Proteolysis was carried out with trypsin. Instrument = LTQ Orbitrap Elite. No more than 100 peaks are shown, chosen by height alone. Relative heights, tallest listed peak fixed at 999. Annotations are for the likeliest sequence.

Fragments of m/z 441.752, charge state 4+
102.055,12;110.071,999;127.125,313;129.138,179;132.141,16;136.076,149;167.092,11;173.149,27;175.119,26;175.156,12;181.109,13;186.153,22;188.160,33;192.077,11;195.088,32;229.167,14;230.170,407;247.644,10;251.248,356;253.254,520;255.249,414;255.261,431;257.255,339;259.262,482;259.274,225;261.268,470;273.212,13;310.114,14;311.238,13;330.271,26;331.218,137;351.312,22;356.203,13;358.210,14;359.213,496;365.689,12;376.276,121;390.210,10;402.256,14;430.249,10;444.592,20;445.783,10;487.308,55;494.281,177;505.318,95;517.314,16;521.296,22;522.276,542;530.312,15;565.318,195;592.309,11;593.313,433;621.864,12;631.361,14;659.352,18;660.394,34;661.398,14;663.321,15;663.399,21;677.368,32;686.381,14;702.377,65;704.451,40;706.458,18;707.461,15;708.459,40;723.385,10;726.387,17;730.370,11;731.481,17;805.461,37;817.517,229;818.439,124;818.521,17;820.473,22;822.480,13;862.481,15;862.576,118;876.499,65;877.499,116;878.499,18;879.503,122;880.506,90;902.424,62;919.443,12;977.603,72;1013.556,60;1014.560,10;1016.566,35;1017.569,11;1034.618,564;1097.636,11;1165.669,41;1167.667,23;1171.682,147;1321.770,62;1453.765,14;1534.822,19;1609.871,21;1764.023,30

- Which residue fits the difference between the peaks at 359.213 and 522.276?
  The residue matching the gap of 163.063 is tyrosine (Y), residue mass 163.063.

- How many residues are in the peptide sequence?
  Its length is 9 residues.

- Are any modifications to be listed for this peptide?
  Yes; a TMT 6/10/11-plex tag on the N-terminus, a TMT 6/10/11-plex tag on K7 and a TMT 6/10/11-plex tag on K9.

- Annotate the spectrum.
  110.071 imm(H), 1034.618 y5, 522.276 b2, 359.213 b1, 593.313 b3, 230.170 tag ion, 127.125 reporter, 565.318 a3, 129.138 reporter, 494.281 a2, 136.076 imm(Y), 1171.682 y6, 331.218 a1, 376.276 y1, 862.576 y3, 505.318 y2, 977.603 y4, 702.377 a4, 902.424 b6, 487.308 y2-18, 195.088 int(HG), 659.352 int(GDK(+229.16)E), 530.312 int(GDK(+229.16)), 310.114 int(HGD), 102.055 imm(E), 365.689 b4^2, 621.864 y7^2, 730.370 b4, 167.092 int(HG-28)

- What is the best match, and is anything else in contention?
  * (+229.16)-EYAHGDK(+229.16)EK(+229.16) (99%)

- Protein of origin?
  Transmembrane 9 superfamily member (MGAL_10B041230, A0A8B6CSF5), residues 114 to 122.